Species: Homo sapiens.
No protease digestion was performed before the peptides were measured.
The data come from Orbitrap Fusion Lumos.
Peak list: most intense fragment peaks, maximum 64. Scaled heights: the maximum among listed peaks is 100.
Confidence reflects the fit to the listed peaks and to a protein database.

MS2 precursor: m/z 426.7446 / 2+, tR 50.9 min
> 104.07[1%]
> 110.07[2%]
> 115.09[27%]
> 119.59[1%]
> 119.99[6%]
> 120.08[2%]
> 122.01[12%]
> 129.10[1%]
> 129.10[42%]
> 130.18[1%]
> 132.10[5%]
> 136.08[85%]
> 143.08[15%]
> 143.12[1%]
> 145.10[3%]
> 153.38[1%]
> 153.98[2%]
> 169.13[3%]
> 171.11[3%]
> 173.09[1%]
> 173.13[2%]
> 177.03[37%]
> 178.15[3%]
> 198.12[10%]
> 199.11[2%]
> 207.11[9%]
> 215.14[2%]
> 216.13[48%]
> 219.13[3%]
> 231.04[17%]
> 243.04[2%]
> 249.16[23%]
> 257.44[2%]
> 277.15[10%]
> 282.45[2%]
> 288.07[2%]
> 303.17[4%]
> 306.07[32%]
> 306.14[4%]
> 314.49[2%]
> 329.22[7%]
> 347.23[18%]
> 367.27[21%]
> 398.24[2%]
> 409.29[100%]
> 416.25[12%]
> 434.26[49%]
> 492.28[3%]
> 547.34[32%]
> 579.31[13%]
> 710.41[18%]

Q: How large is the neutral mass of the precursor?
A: Neutral mass: 851.475 Da; formula: (m/z − 1.00728) × 2.

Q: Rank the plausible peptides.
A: {"AAYLSKSL": "99%"}

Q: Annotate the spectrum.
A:
132.10 y1+
219.13 y2+
347.23 y3+
434.26 y4+
547.34 y5+
710.41 y6+
143.08 b2+
306.14 b3+
329.22 y3-H2O+
416.25 y4-H2O+
115.09 a2+
303.17 int SKS
492.28 int YLSK
136.08 Imm-Y